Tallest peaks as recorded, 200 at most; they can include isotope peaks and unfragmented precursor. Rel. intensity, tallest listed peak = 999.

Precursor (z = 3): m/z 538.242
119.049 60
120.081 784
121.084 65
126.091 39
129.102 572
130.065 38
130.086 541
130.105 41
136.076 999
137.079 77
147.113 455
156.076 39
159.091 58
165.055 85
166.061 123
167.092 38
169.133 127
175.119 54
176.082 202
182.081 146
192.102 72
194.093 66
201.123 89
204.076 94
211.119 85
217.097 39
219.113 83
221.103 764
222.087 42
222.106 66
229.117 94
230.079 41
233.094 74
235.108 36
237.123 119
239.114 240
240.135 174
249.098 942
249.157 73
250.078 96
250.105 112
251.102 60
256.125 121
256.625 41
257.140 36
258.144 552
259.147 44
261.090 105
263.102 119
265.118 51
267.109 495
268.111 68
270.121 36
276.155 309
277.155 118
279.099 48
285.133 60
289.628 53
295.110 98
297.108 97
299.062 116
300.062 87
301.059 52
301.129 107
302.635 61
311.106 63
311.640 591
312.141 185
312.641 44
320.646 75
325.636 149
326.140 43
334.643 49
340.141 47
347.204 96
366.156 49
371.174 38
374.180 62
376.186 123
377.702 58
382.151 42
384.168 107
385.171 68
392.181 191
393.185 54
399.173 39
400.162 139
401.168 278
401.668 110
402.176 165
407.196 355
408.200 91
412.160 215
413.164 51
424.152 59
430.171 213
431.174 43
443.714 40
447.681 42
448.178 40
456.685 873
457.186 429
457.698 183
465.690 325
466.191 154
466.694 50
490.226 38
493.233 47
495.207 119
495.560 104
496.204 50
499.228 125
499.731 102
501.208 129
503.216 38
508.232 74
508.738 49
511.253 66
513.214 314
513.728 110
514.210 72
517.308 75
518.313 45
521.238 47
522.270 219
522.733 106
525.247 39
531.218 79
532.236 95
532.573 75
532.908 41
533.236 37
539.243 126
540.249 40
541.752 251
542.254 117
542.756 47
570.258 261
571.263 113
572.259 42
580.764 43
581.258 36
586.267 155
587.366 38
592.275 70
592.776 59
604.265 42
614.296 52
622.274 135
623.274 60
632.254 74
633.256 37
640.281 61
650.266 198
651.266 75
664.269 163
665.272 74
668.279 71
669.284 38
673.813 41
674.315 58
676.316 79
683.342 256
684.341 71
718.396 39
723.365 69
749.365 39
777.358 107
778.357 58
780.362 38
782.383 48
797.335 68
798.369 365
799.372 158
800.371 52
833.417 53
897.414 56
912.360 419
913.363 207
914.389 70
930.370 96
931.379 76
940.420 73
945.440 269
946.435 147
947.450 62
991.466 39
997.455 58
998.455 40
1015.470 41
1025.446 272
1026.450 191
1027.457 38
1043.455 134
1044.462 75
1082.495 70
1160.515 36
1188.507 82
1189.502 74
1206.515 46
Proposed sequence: EHYTHFDLYMEK (99%)
Mods: none
Formula: C74H101N17O22S
Calculated mass: 1611.7028 Da
Intensity explained: 63%
Cleavages seen: 10 of 11
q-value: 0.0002
Protein: Larval serum protein 1 alpha chain (Lsp1alpha, P11995)
Location: 67-78
Protein's organism: Drosophila melanogaster
Labelled peaks: immonium Y (136.076) | b2-H2O (249.098) | b7-H2O++ (456.685) | immonium F (120.081) | y1-H2O (129.102) | y2-H2O (258.144) | y1-NH3 (130.086) | b2 (267.109) | y1 (147.113) | b7-H2O++ iso1 (457.186) | b7-H2O (912.360) | y6 (798.369) | y3 (407.196) | b7++ (465.690) | y2 (276.155) | b8-H2O (1025.446) | y7 (945.440) | y4 (570.258) | y5 (683.342) | y8++ (541.752) | a2 (239.114) | b3-H2O (412.160) | b3 (430.171) | b7-H2O iso1 (913.363) | b5-H2O (650.266) | internal DLY (392.181) | b8-H2O iso1 (1026.450) | internal HYT (402.176) | y6 iso1 (799.372) | b7++ iso1 (466.191) | b5-H2O++ (325.636) | y7 iso1 (946.435) | internal HFD (400.162) | b8 (1043.455) | internal THFD (501.208) | internal FDL (376.186) | internal FD (263.102) | internal YT-CO (237.123) | internal LY (277.155) | y8++ iso1 (542.254) | y4 iso1 (571.263) | internal HYT-H2O (384.168) | internal HY (301.129) | internal ME (261.090) | internal YM (295.110) | b7 (930.370) | precursor-H2O+++ (532.236) | internal DL (229.117) | y3 iso1 (408.200) | internal DL-CO (201.123) | b9-H2O (1188.507) | b4 (531.218) | immonium Y iso1 (137.079) | b7 iso1 (931.379) | b5-H2O iso1 (651.266) | b8 iso1 (1044.462) | precursor-H2O+++ iso1 (532.573) | internal ME-CO (233.094) | b9-H2O iso1 (1189.502) | y5 iso1 (684.341) | b5 (668.279) | y9++ (592.275) | y8 (1082.495) | b2 iso1 (268.111) | b6-H2O (797.335) | immonium F iso1 (121.084) | a5 (640.281) | internal HF (285.133) | internal YME (424.152) | y9++ iso1 (592.776) | y10++ iso1 (674.315) | internal DLY iso1 (393.185) | y6 iso2 (800.371) | internal YT (265.118) | b3-H2O iso1 (413.164) | b7++ iso2 (466.694) | b5++ (334.643) | y8++ iso2 (542.756) | b9 (1206.515) | y2-H2O iso1 (259.147) | b3 iso1 (431.174) | b5-H2O++ iso1 (326.140) | y1-H2O iso1 (130.105) | precursor-H2O+++ iso2 (532.908) | y10++ (673.813) | b6-H2O++ (399.173) | b8-H2O iso2 (1027.457) | y6-H2O (780.362) | b5 iso1 (669.284) | internal FD-CO (235.108) | internal HF-CO (257.140)

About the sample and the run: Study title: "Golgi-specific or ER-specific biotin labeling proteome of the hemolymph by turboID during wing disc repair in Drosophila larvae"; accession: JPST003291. The sample material stems from Drosophila melanogaster. Experimental condition: material: larval hemolymph; genotype: fat body Mgat2-V5-TurboID (Golgi-targeted); treatment: wing disc ablation. Proteins were subjected to digestion with trypsin. The instrument was Q Exactive, and the fragmentation method was HCD.